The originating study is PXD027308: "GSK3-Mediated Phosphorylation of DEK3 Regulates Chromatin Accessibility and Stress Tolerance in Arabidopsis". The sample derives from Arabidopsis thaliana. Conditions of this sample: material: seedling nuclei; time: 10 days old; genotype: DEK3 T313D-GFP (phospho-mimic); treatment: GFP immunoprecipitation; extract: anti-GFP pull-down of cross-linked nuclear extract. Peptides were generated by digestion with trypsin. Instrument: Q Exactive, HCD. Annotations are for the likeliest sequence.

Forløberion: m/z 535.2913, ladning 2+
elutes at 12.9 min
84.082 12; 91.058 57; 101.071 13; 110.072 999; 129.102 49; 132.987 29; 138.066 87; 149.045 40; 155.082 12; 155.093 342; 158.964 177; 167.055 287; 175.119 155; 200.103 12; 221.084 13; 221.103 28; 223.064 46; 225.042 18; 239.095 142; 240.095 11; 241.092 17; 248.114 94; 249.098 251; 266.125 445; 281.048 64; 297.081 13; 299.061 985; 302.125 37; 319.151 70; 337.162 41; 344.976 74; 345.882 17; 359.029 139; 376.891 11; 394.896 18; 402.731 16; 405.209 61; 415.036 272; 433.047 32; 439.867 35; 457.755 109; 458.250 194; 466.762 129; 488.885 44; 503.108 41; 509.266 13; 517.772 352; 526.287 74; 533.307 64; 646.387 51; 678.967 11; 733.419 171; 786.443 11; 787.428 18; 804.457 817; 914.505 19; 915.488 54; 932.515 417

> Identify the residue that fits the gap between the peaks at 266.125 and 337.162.
The distance between the peaks is 71.037, which fits the residue mass of alanine (A), 71.037.

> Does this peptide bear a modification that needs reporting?
No, nothing to report.

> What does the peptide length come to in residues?
The peptide has 9 residues.

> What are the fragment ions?
immonium K-NH3 at 84.08, immonium Q at 101.07, immonium H at 110.07, y1 at 175.12, int(QA) at 200.10, b2-H2O at 248.11, b2-NH3 at 249.10, b2 at 266.13, b3-H2O at 319.15, b3 at 337.16, y7(2+) at 402.73, y3 at 405.21, y8-H2O(2+) at 457.76, y8-NH3(2+) at 458.25, y8(2+) at 466.76, parent-H2O(2+) at 526.29, y4 at 533.31, y5 at 646.39, y6 at 733.42, y7-H2O at 786.44, y7-NH3 at 787.43, y7 at 804.46, y8-H2O at 914.51, y8-NH3 at 915.49, y8 at 932.52

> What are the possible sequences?
HQASLKTER (prob. 99%)

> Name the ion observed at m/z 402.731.
It is y7(2+) at m/z 402.731: the last 7 residues (ASLKTER), charge 2+.

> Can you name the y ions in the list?
y1, y3, y4, y5, y6, y7 and y8.

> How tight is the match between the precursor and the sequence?
Error +0.4 ppm vs. calculated m/z 535.2911.

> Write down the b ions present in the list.
b2 and b3.